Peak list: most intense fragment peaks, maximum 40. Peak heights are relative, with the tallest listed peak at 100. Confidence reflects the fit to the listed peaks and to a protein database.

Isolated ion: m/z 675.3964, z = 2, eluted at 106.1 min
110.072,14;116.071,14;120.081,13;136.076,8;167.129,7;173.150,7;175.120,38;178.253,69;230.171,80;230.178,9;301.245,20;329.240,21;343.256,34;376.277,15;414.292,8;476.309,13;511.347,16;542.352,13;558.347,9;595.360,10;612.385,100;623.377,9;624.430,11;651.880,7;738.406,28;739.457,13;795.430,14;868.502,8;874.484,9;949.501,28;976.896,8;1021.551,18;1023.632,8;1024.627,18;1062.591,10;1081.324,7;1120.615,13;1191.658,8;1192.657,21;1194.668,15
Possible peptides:
- [+229.1629]-VFFDGPGLIR (99%)
Mods: a TMT 6/10/11-plex tag on the N-terminus
Mass error: +5.7 ppm
Matched intensity: 53%
Cleavages seen: 8 of 9
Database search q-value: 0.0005
From protein: tRNA(Ile)-lysidine synthase (tilS, B8FZC9)
Residues: 384-393
Observed mass: 1348.778 Da
Residues whose order the peaks leave open: P6-G7
Labelled peaks:
m/z 120.081: immonium F
m/z 175.120: y(1)
m/z 230.171: intact tag
m/z 301.245: a(1)
m/z 329.240: b(1)
m/z 476.309: b(2)
m/z 595.360: y(6)-17
m/z 612.385: y(6)
m/z 623.377: b(3)
m/z 738.406: b(4)
m/z 795.430: b(5)
m/z 874.484: y(8)
m/z 949.501: b(7)
m/z 1021.551: y(9)
m/z 1062.591: b(8)

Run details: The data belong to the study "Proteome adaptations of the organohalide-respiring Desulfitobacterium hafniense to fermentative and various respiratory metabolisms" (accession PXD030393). In terms of species, the sample is from Desulfitobacterium hafniense DCB-2. Peptides were produced with trypsin as the protease. Instrument used: Orbitrap Fusion Lumos. Fragmentation used: HCD.